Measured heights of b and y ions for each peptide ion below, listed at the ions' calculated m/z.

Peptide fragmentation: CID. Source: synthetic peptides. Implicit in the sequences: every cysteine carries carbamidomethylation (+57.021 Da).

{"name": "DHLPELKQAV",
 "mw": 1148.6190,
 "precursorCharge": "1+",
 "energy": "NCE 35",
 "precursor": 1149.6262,
 "ms2": [[366.177,9,"b3"],[445.277,4,"y4"],[558.361,9,"y5"],[592.273,10,"b5"],[687.404,5,"y6"],[705.357,37,"b6"],[784.456,100,"y7"],[833.452,33,"b7"],[897.540,34,"y8"],[961.510,19,"b8"],[1032.547,90,"b9"],[1034.599,78,"y9"]]}

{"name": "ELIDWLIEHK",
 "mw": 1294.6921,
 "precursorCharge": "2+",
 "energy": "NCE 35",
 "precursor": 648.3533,
 "ms2": [[243.134,4,"b2"],[284.172,3,"y2"],[413.214,10,"y3"],[471.245,6,"b4"],[526.298,11,"y4"],[527.290,11,"y8 2+"],[583.832,4,"y9 2+"],[639.382,100,"y5"],[657.324,2,"b5"],[770.408,4,"b6"],[825.462,16,"y6"],[883.492,2,"b7"],[940.489,14,"y7"],[1012.535,1,"b8"],[1053.573,7,"y8"],[1149.594,3,"b9"]]}

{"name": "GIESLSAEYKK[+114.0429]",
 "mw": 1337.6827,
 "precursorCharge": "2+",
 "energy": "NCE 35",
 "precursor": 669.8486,
 "ms2": [[261.156,13,"y1"],[300.155,2,"b3"],[387.187,5,"b4"],[389.251,15,"y2"],[500.271,9,"b5"],[520.275,2,"y8 2+"],[552.314,38,"y3"],[584.796,16,"y9 2+"],[587.304,7,"b6"],[641.338,9,"y10 2+"],[658.341,3,"b7"],[681.357,26,"y4"],[752.394,42,"y5"],[787.383,7,"b8"],[839.426,100,"y6"],[950.447,8,"b9"],[952.510,12,"y7"],[1039.542,16,"y8"],[1078.542,6,"b10"],[1168.584,4,"y9"]]}